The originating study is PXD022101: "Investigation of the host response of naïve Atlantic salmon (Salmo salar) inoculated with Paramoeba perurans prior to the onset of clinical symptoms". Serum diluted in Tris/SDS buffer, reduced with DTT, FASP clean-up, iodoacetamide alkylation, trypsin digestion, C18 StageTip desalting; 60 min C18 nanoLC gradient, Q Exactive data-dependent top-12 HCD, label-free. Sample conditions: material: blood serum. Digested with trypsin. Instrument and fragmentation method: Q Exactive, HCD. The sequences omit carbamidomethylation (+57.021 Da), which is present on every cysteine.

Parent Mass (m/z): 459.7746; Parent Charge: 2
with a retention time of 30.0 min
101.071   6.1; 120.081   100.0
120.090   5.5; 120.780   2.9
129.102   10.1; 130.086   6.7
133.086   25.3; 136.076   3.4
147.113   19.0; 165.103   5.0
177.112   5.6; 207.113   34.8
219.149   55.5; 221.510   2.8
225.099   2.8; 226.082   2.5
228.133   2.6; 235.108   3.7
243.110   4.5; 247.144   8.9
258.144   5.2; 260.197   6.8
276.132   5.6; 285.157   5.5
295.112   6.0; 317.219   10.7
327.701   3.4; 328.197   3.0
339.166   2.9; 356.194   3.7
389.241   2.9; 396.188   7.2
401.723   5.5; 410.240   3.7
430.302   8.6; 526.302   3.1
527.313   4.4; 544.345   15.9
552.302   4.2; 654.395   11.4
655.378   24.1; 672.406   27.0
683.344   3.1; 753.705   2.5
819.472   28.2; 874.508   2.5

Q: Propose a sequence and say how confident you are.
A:
* VFQNLGLK [0.99]

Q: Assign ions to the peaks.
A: 147.113 -> y1 | 260.197 -> y2 | 317.219 -> y3 | 430.302 -> y4 | 544.345 -> y5 | 672.406 -> y6 | 819.472 -> y7 | 410.240 -> y7 2+ | 247.144 -> b2 | 129.102 -> y1-H2O | 130.086 -> y1-NH3 | 655.378 -> y6-NH3 | 401.723 -> y7-NH3 2+ | 219.149 -> a2 | 228.133 -> internal NL | 243.110 -> internal QN | 276.132 -> internal FQ | 285.157 -> internal NLG | 356.194 -> internal QNL | 101.071 -> imm Q | 120.081 -> imm F